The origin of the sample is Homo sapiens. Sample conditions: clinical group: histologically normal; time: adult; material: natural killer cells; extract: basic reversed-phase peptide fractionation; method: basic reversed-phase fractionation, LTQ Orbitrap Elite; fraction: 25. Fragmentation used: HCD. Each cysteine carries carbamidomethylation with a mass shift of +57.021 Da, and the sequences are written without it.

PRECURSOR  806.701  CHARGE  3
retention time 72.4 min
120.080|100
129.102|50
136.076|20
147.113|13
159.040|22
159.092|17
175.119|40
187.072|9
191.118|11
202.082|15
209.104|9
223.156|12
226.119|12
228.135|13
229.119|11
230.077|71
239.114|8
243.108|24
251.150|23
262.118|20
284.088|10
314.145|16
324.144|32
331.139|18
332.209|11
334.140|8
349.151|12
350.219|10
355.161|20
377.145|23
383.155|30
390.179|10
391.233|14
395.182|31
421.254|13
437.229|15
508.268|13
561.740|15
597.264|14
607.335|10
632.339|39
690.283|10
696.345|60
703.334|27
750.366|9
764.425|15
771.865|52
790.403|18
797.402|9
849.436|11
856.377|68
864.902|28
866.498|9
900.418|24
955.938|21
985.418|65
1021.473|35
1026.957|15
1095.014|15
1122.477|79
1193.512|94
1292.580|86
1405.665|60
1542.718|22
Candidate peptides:
1. [+43.0058]-DAFNQAWHLVAHECPNYFR, probability 99%
Elemental formula: C109H148N32O30S; Bonds covered: 14 of 18; Taxon: Homo sapiens; Order not shown by the fragments: N4-Q5, P15-F18
Ions assigned: immonium F (120.080), y9 (1193.512), y10 (1292.580), y8 (1122.477), b2 (230.077), y6 (856.377), y7 (985.418), y11 (1405.665), y5 (696.345), y12++ (771.865), y1 (175.119), y16++ (1021.473), internal-WH (324.144), internal-AWH (395.182), y13++ (864.902), y11++ (703.334), internal-NQ (243.108), y14++ (900.418), b3 (377.145), internal-HL (251.150), b1 (159.040), y12 (1542.718), y15-NH3++ (955.938), immonium Y (136.076), internal-FN (262.118), immonium W (159.092), internal-NQA (314.145), y17++ (1095.014), internal-WHL (437.229), a2 (202.082), y8++ (561.740), y9++ (597.264), internal-HLVA (421.254), internal-AWHL (508.268), a3 (349.151), internal-HL-CO (223.156), b6 (690.283), internal-FNQ (390.179), internal-HLV (350.219), internal-AH (209.104)